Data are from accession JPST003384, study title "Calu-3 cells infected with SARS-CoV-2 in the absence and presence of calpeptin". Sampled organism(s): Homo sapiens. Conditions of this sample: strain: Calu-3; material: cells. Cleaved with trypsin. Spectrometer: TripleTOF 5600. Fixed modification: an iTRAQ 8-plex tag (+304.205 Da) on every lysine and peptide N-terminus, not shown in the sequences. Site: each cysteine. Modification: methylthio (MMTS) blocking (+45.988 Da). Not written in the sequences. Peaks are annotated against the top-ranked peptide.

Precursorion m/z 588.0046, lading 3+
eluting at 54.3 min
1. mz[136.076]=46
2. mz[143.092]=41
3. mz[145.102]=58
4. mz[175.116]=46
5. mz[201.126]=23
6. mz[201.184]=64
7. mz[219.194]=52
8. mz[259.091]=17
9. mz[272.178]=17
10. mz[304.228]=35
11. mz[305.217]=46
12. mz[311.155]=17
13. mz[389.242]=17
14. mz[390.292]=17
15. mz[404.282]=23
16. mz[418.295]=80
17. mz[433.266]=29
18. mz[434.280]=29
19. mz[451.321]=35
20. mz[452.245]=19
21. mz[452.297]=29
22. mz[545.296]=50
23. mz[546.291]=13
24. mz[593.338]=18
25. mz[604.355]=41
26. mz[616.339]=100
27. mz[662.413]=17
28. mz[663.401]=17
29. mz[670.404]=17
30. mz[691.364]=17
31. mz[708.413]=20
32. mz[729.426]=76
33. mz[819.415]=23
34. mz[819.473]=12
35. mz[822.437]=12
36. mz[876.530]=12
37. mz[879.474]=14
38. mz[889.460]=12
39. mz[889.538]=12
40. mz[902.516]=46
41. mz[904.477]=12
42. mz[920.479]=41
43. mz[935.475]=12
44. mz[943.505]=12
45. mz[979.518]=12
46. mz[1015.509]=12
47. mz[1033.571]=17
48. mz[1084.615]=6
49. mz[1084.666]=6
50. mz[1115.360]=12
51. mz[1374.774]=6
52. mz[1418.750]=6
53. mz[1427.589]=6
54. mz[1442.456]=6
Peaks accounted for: 175.116 is y1, 390.292 is a1, 418.295 is b1, 545.296 is y5, 604.355 is b3, 616.339 is y6, 729.426 is y7, 920.479 is b6, 1033.571 is b7
Call: LGESQTLLAAAVER (confidence 0.90)
PTMs: only the fixed ones; Formula: C69[13C]7H132N21[15N]O25; Monoisotopic mass: 1760.9939 Da; Mass error: -1.1 ppm; Backbone bonds with an ion: 7 of 13; Residues whose order the peaks leave open: G2-E3, S4-T6, A10-E13